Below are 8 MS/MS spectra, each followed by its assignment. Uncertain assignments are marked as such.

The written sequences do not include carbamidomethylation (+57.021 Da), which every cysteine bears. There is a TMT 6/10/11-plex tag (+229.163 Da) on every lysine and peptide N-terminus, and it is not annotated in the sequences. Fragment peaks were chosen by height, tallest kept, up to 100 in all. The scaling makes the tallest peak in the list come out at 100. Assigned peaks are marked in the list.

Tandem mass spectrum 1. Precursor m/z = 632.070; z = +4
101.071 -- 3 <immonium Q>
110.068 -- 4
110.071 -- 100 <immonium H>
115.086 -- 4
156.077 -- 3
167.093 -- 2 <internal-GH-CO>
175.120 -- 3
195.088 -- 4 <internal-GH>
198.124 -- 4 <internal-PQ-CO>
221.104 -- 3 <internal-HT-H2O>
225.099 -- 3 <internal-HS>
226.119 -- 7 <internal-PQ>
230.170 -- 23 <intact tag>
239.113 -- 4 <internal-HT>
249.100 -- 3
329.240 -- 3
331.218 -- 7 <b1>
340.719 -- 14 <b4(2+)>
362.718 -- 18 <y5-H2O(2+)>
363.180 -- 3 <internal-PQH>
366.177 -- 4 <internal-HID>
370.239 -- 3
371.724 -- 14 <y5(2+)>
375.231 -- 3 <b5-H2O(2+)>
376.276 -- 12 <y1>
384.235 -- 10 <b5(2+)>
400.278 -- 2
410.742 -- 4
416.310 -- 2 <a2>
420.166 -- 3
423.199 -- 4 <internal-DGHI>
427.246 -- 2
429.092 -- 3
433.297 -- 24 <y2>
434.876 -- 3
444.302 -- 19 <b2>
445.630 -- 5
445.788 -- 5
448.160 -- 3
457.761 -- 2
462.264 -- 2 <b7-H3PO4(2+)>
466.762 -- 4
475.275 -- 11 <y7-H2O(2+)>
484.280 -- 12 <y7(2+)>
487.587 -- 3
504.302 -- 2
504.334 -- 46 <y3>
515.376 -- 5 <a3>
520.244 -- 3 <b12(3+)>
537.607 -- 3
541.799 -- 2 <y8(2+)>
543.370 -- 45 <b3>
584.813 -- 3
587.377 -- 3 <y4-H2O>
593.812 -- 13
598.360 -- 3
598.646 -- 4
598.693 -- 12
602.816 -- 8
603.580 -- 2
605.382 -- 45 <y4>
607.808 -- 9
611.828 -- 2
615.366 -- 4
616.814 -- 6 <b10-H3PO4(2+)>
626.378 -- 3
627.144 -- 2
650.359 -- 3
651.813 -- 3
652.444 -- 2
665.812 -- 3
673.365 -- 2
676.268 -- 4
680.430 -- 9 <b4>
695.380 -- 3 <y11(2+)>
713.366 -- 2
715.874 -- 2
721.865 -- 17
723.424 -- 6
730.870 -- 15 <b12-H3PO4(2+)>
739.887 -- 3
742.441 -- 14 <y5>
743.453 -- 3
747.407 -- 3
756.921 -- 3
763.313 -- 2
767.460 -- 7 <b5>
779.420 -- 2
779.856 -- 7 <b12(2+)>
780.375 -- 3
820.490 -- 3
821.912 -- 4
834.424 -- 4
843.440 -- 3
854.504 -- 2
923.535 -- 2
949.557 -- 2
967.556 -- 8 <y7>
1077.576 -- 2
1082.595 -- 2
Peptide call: TLVHSSS(ph)DGHIDPQHTAGK, 0.80; or TLVHSS(ph)SDGHIDPQHTAGK, 0.20
Neutral mass: 2524.251 Da

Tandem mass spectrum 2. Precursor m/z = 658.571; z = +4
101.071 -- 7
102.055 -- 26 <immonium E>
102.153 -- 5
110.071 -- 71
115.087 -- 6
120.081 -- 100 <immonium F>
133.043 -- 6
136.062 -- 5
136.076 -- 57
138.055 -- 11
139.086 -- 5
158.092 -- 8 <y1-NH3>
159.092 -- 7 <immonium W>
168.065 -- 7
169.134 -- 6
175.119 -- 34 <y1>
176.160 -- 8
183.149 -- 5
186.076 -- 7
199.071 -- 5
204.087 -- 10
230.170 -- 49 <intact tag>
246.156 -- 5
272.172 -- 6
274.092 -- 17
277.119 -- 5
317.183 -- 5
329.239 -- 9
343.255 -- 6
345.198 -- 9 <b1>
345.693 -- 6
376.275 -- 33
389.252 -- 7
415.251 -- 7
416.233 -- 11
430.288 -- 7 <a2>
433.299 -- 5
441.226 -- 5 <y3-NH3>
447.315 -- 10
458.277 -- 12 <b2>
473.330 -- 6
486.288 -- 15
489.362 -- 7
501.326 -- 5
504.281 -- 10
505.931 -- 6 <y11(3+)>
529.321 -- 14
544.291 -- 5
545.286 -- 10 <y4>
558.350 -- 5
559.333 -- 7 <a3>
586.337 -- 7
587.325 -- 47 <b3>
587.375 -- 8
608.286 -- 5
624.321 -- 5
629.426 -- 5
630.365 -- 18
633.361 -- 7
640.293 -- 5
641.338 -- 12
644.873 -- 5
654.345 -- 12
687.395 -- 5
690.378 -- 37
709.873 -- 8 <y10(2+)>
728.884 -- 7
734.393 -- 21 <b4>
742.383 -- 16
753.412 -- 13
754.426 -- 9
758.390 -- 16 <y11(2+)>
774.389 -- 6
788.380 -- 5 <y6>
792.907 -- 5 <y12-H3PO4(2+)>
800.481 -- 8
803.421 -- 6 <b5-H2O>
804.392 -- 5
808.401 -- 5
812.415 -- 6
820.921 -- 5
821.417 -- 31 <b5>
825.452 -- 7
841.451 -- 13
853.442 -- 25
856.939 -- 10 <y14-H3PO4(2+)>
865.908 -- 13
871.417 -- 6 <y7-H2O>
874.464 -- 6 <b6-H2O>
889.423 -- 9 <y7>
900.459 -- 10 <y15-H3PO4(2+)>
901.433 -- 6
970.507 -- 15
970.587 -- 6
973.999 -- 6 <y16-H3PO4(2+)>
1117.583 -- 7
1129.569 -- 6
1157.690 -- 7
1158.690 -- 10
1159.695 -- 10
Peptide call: DLEFSAGS(ph)PGKDTNESPWR, 0.98
Modified residues: phosphorylation on S8 | Chemical formula: C106[13C]8H174N27[15N]2O40P | Share of listed intensity explained: 38% | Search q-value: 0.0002 | Neutral mass: 2630.255 Da

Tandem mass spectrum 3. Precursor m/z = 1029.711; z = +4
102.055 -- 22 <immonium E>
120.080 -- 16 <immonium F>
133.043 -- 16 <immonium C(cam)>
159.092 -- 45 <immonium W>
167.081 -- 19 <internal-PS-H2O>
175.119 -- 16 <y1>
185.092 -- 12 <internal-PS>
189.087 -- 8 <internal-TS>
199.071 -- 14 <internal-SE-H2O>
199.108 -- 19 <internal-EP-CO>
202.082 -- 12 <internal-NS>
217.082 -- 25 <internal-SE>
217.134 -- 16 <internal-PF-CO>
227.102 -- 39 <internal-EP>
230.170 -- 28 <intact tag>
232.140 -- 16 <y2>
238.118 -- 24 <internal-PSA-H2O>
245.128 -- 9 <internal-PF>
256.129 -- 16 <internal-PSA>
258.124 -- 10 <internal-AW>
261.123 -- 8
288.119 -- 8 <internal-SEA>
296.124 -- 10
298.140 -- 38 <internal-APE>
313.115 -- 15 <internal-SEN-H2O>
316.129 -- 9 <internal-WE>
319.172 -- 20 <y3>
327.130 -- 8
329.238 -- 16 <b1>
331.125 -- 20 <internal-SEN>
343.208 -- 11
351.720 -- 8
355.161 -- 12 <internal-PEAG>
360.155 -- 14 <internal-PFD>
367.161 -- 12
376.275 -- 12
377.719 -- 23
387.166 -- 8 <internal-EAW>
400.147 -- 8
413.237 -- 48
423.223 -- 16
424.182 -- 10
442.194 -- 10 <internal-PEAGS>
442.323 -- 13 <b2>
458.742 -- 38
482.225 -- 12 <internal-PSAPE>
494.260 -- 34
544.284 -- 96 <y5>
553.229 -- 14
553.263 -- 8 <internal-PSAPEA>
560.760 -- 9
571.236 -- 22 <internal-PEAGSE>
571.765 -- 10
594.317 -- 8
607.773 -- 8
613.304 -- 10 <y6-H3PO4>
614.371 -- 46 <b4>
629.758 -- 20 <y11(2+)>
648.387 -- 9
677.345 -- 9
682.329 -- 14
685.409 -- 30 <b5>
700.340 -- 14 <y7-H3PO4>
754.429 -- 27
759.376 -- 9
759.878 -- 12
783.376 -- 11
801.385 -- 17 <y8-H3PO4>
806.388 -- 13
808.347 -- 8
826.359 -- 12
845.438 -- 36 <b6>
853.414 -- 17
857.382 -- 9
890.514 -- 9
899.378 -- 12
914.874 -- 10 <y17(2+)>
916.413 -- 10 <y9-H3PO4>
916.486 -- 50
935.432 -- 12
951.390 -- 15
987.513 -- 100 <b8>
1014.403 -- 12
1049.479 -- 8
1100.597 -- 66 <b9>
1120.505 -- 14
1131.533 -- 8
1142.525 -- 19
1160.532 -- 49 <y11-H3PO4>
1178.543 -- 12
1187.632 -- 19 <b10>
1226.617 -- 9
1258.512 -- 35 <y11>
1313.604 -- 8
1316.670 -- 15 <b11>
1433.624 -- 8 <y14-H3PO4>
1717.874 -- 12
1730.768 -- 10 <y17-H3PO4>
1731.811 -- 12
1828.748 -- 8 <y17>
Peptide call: VLGDACAALSENSEAWEPSAPEAGSEPFDTSS(ph)PQSGR, 0.95
Modified residues: phosphorylation on S32 | Chemical formula: C167[13C]4H261N45[15N]O68PS | Share of listed intensity explained: 65% | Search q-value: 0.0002 | Neutral mass: 4114.815 Da

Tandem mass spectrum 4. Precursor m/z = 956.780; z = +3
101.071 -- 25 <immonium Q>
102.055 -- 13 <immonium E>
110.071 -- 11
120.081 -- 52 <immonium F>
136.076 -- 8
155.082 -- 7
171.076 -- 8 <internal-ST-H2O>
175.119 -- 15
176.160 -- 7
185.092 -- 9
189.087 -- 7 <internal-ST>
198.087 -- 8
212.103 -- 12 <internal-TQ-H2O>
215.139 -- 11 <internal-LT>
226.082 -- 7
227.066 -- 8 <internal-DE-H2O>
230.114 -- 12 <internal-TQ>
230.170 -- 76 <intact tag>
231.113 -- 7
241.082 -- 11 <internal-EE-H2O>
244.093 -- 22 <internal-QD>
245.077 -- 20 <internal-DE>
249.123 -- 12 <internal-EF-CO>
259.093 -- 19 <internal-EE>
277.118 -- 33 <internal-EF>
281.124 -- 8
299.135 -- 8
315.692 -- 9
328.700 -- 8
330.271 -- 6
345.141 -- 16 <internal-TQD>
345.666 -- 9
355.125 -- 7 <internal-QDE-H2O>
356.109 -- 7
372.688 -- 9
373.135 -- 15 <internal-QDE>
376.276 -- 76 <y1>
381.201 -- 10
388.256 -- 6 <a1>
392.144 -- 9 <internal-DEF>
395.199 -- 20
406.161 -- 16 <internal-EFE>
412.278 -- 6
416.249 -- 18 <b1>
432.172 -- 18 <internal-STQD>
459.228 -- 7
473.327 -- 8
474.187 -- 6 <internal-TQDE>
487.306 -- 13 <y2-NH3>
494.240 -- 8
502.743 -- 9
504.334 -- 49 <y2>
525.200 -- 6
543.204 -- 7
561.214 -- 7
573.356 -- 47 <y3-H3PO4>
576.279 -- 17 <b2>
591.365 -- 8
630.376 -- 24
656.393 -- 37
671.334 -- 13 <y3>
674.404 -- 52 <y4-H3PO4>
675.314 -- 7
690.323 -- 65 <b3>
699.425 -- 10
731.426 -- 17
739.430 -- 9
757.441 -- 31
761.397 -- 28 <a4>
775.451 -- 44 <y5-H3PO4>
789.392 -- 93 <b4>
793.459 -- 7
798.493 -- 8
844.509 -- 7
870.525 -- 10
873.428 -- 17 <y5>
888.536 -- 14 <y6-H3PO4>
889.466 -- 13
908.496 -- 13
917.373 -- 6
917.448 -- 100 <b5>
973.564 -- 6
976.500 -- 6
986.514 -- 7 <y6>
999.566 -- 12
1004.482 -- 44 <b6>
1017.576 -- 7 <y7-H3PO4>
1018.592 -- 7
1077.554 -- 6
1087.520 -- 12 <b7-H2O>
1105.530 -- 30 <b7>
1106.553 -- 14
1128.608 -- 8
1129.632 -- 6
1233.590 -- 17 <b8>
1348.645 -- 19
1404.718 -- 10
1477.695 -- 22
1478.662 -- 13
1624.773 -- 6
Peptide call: WCNVQSTQDEFEELTTS(ph)QK, 0.98
Modified residues: phosphorylation on S17 | Chemical formula: C114[13C]8H189N28[15N]2O45PS | Share of listed intensity explained: 68% | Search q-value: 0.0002 | Neutral mass: 2867.318 Da

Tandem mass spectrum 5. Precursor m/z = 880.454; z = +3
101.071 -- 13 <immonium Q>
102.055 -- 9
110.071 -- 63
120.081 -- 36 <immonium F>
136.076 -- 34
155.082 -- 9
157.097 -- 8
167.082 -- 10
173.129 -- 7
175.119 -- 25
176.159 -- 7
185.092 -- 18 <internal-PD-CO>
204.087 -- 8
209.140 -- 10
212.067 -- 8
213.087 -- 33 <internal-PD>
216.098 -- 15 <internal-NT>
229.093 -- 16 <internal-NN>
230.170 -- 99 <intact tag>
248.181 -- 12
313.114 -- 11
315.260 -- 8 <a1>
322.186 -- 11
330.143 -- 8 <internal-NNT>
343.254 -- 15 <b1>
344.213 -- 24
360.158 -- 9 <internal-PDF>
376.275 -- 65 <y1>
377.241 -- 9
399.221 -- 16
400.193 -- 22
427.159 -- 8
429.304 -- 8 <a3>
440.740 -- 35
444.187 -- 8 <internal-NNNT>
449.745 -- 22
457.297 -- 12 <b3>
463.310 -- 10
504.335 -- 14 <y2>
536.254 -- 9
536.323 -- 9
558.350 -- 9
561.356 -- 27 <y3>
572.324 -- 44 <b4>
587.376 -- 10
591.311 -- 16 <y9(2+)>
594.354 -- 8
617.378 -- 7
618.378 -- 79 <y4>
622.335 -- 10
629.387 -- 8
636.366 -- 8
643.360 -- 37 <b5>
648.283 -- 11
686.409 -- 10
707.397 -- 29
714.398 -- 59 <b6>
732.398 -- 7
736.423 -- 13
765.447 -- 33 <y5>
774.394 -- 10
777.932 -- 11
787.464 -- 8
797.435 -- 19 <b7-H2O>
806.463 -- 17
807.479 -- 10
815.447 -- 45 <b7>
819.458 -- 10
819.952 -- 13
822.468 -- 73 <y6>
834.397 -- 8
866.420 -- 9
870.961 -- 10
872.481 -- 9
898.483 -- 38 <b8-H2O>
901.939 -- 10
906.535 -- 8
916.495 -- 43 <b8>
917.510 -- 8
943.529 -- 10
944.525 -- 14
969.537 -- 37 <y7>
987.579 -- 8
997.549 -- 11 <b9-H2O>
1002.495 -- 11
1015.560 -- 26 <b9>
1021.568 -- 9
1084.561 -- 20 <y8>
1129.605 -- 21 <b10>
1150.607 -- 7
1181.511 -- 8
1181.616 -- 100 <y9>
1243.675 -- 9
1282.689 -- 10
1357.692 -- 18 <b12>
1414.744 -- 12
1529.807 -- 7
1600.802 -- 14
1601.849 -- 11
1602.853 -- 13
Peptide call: IGGDAATTVNNNTPDFGFGGQK, 0.99
Modified residues: only the fixed ones | Chemical formula: C109[13C]8H181N29[15N]2O38 | Share of listed intensity explained: 58% | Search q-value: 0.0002 | Neutral mass: 2638.340 Da

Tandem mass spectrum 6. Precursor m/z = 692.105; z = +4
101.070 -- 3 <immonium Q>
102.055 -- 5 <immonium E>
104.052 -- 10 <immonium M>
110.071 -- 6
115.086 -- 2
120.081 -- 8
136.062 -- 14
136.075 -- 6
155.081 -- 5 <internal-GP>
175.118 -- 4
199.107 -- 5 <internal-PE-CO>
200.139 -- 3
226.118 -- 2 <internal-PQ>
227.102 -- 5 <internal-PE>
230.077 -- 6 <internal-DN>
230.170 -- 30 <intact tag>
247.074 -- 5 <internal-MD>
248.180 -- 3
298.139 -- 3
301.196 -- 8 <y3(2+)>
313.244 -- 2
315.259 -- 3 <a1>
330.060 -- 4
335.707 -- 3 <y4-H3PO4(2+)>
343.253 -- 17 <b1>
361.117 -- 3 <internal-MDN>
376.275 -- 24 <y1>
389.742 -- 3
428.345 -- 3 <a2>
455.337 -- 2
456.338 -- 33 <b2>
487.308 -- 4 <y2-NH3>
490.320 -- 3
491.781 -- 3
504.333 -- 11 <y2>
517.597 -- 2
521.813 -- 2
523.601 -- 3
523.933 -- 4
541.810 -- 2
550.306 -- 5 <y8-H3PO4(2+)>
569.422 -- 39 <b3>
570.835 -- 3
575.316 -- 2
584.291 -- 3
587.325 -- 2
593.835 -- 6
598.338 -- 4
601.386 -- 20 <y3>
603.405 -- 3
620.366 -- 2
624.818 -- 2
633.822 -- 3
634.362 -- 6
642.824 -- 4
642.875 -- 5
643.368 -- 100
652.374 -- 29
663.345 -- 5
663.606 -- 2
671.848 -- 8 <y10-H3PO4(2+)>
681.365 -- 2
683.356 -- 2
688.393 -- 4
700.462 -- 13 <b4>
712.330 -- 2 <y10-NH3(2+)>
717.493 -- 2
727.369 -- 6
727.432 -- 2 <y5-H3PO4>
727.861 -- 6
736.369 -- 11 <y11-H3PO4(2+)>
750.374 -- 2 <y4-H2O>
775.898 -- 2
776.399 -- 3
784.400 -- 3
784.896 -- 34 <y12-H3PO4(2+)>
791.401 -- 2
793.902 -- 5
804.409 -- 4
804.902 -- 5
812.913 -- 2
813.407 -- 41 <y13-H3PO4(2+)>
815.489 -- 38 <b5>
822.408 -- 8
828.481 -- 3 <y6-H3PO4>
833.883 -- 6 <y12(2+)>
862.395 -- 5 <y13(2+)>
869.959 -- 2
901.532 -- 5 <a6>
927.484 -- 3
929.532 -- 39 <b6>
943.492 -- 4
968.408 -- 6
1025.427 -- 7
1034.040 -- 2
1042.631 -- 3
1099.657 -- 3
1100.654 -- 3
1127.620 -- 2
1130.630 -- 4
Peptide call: LIIMDNLGPEQDRDTGS(ph)PQK, 0.98
Modified residues: phosphorylation on S17 | Chemical formula: C109[13C]8H196N29[15N]2O41PS | Share of listed intensity explained: 56% | Neutral mass: 2764.391 Da

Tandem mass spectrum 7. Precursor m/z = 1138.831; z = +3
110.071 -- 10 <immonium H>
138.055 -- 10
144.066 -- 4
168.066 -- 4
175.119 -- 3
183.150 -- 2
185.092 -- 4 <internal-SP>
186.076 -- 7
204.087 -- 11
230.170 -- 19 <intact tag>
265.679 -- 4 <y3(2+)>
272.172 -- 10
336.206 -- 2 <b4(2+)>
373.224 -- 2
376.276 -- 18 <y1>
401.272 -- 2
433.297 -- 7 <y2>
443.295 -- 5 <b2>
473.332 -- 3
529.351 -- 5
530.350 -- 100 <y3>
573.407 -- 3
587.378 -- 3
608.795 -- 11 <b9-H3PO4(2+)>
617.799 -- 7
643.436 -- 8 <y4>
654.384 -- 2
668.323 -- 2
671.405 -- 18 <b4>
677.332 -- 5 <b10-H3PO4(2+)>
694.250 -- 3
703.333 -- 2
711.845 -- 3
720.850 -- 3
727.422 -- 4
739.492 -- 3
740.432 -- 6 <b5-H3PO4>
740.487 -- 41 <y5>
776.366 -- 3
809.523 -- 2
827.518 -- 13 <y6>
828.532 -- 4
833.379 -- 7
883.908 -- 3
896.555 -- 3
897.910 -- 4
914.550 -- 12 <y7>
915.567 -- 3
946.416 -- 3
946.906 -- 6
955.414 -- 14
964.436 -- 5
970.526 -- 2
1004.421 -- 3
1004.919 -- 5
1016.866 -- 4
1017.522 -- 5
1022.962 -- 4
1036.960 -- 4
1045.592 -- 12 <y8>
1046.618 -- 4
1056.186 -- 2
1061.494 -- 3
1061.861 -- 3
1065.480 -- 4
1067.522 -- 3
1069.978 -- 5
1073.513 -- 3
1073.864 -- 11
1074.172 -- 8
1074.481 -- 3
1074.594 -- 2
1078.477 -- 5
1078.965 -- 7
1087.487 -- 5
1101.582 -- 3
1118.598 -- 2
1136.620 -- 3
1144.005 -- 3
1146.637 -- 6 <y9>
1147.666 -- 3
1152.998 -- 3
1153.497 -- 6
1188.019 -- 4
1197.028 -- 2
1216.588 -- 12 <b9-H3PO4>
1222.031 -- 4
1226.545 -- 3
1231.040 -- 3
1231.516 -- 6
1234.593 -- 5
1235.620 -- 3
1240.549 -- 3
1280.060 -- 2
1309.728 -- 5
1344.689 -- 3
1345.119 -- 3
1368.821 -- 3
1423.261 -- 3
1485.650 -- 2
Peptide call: GRLDS(ph)TEMDHS(ph)ENEDYTMSSPLPGK, 0.35; or GRLDS(ph)TEMDHSENEDY(ph)TMSSPLPGK, 0.25; or GRLDSTEMDHS(ph)ENEDY(ph)TMSSPLPGK, 0.20; or GRLDST(ph)EMDHS(ph)ENEDYTMSSPLPGK, 0.10
Neutral mass: 3413.471 Da

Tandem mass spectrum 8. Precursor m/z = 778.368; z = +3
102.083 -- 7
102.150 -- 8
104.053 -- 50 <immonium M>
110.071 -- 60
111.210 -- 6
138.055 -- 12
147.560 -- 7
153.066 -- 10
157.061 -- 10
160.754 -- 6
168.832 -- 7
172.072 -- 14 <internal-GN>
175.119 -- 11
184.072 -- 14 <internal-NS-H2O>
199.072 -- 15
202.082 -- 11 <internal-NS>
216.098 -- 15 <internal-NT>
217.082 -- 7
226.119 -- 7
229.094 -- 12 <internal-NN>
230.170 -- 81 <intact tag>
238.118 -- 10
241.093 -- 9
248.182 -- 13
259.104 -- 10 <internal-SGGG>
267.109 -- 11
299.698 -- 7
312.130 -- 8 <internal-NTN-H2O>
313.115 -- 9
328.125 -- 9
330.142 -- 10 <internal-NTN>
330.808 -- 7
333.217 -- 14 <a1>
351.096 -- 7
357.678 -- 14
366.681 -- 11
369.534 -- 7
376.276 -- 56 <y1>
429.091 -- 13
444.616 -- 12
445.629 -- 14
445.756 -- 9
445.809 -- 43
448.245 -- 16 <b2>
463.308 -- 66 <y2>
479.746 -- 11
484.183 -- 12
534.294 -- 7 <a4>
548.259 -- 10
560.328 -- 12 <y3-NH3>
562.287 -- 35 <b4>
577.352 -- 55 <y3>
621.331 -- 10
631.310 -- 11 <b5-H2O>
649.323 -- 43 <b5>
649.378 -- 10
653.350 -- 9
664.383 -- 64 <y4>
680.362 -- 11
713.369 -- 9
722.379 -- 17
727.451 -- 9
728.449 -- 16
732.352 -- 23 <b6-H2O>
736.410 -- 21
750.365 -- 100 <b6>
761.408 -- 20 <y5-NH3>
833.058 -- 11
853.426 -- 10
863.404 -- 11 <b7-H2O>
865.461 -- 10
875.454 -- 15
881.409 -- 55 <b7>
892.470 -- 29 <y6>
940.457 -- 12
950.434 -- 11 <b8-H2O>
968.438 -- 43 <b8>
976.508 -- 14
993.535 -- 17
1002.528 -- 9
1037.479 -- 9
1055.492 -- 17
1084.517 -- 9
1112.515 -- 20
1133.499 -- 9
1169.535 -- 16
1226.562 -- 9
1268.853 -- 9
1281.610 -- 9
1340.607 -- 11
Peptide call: MSGGSTMSSGGGNTNNSNSK, 0.99
Modified residues: only the fixed ones | Chemical formula: C84[13C]8H155N27[15N]2O37S2 | Share of listed intensity explained: 55% | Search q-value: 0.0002 | Neutral mass: 2332.082 Da

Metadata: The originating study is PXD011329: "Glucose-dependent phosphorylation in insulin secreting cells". Organism of origin: Rattus norvegicus. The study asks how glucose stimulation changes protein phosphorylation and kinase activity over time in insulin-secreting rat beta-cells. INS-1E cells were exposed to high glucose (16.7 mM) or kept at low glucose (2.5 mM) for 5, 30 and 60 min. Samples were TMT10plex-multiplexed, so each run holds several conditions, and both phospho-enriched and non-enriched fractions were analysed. Digest: trypsin. Which instrument? LTQ Orbitrap Elite.